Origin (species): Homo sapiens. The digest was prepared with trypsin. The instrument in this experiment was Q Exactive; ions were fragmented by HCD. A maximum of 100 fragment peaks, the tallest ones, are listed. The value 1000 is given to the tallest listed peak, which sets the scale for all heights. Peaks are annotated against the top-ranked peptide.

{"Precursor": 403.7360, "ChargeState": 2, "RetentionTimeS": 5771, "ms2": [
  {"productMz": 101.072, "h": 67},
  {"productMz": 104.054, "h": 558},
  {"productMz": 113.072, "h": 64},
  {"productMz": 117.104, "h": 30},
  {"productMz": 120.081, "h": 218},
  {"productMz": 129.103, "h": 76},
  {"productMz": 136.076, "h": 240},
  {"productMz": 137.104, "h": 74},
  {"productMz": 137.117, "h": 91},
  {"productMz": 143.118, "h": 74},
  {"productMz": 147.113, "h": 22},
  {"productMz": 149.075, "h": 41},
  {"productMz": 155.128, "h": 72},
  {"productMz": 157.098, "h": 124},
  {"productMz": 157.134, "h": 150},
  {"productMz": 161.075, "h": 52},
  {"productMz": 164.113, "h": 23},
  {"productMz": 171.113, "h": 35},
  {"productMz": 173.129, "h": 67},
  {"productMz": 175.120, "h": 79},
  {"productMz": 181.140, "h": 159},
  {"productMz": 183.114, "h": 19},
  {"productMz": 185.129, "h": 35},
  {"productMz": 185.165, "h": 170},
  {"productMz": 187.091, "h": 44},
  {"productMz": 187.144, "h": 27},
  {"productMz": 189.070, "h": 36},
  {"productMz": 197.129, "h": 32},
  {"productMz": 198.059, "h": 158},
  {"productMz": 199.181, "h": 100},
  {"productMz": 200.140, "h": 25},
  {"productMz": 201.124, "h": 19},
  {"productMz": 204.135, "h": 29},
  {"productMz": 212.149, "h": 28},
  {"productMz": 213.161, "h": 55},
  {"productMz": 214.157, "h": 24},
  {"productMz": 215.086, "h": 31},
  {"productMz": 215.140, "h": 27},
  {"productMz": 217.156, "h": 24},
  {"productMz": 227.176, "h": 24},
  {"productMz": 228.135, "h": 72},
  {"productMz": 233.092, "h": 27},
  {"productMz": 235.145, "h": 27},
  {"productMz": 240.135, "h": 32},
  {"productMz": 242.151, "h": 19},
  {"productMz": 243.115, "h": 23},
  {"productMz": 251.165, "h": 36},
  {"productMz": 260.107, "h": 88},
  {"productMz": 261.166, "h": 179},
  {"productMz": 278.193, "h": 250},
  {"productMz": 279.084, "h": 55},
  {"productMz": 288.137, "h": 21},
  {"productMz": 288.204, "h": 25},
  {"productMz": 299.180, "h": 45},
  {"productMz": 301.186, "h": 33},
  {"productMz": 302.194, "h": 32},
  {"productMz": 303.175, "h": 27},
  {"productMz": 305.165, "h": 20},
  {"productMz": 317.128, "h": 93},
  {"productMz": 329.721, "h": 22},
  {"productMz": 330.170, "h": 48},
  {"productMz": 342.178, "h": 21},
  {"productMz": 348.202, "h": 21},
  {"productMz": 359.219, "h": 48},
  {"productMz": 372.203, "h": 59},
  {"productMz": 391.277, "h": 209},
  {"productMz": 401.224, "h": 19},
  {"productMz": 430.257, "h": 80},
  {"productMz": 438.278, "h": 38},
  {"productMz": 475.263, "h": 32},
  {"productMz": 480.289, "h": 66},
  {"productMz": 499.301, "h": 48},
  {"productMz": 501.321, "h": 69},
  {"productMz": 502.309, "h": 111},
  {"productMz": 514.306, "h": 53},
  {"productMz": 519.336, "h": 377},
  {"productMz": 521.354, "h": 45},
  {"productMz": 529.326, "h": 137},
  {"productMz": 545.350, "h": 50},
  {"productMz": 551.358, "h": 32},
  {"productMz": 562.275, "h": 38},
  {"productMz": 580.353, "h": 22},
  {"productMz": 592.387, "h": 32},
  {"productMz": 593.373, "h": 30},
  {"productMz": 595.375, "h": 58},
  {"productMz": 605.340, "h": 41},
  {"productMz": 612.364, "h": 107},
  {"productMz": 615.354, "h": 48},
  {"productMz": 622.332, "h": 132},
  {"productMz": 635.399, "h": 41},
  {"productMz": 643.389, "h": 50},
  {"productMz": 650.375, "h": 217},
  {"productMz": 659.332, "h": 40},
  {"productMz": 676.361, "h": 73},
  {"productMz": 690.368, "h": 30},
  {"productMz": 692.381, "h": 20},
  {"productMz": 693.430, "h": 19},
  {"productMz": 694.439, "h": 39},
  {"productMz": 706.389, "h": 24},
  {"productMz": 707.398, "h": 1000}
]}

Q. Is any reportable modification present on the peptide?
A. Yes, modified as follows: a heavy SILAC label on R7.

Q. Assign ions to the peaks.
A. [(181.140, "y1 +R[+6.0201]"), (278.193, "y2 +P"), (391.277, "y3 +I"), (519.336, "y4 +Q"), (650.375, "y5 +M"), (707.398, "y6 +G"), (157.098, "b2 +VG"), (288.137, "b3 +M"), (164.113, "y1-NH3"), (261.166, "y2-NH3"), (502.309, "y4-NH3"), (690.368, "y6-NH3"), (129.103, "a2"), (161.075, "int. GM-CO"), (189.070, "int. GM"), (214.157, "int. QI-CO"), (242.151, "int. QI"), (260.107, "int. MQ"), (317.128, "int. GMQ"), (101.072, "immonium Q"), (104.054, "immonium M")]

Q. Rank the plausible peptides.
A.
1. VGMQIPR[+6.0201] 99%

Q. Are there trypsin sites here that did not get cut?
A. No.

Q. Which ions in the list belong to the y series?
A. y1, y2, y3, y4, y5 and y6.